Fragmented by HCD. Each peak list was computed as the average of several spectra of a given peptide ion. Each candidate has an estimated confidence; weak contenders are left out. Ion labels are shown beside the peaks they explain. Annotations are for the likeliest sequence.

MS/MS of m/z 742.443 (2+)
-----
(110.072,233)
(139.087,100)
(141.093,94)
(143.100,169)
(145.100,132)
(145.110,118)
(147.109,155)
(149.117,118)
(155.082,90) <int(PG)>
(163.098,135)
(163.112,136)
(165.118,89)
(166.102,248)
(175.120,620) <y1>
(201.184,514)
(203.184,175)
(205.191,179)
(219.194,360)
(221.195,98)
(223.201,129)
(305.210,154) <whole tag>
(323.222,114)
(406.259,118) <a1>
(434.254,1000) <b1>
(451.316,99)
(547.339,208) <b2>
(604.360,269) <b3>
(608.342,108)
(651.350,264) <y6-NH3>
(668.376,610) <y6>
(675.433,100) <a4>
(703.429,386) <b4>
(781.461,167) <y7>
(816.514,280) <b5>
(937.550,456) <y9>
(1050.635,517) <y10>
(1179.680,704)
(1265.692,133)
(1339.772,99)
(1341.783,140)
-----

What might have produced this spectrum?
1) [iTRAQ8plex]-EIGVIPGPLER, probability 99%